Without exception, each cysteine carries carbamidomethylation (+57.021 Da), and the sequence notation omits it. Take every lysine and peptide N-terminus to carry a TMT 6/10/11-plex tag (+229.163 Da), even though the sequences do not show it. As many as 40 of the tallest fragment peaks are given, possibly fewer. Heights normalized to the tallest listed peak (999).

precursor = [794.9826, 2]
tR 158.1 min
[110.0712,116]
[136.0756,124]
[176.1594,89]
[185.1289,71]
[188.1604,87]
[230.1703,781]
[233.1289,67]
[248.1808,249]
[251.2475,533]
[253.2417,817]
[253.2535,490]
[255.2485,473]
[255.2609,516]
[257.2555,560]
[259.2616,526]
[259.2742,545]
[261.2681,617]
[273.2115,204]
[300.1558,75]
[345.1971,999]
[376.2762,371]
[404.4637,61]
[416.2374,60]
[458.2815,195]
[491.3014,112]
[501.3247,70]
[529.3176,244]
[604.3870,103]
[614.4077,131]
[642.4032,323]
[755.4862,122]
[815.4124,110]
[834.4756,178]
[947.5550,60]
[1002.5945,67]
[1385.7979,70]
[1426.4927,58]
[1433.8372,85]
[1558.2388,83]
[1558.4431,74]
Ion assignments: 376.2762 = y1, 491.3014 = y2, 604.3870 = y3, 834.4756 = y5, 947.5550 = y6, 345.1971 = b1, 458.2815 = b2, 529.3176 = b3, 642.4032 = b4, 755.4862 = b5, 501.3247 = a3, 614.4077 = a4, 230.1703 = tag ion
Leading candidate: N[Deamidated]IALITEIDK
How sure: firm, 99%
Chemical formula: C66[13C]8H127N13[15N]2O22
Monoisotopic mass: 1587.9489 Da
Mass error: +1.1 ppm
Explained intensity: 35%
Backbone bonds with an ion: 8 of 9

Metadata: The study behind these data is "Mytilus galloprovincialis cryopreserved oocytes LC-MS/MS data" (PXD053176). The biological material was derived from Mytilus galloprovincialis. The sample: material: oocytes; multiplexed conditions: seawater control, DMSO 1.5 M, ethylene glycol 1.5 M, each cryoprotectant with flash freezing or monitored slow freezing; fraction: 4. The peptides result from digestion with trypsin. Acquired on LTQ Orbitrap Elite.